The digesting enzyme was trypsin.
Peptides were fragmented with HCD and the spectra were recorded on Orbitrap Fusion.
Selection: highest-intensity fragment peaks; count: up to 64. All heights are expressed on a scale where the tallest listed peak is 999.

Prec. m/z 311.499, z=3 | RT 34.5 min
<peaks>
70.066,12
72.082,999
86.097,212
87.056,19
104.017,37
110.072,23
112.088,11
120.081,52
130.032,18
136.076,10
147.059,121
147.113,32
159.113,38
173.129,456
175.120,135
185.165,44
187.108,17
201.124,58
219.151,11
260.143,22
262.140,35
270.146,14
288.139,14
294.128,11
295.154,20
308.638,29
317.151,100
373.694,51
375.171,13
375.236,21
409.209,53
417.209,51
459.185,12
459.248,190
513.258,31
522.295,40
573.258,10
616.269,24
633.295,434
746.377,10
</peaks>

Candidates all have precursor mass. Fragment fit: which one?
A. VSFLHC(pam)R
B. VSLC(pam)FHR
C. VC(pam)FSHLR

It is B, VSLC(pam)FHR. Matches (b and y ions) = 5 for A, 8 for B and 2 for C.

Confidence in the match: 0.90
Fragment annotation: imm. V = 72.082 | imm. L/I = 86.097 | imm. H = 110.072 | imm. R-NH3 = 112.088 | imm. F = 120.081 | a2+ = 159.113 | internal-SL-CO = 173.129 | y1+ = 175.120 | b2+ = 187.108 | internal-SL = 201.124 | internal-LC(pam)-CO = 260.143 | internal-LC(pam) = 288.139 | y2-NH3+ = 295.154 | y4-NH3++ = 308.638 | y4++ = 317.151 | y5++ = 373.694 | internal-SLC(pam) = 375.171 | y6++ = 417.209 | internal-C(pam)FH = 459.185 | y3+ = 459.248 | y4-NH3+ = 616.269 | y4+ = 633.295 | y5+ = 746.377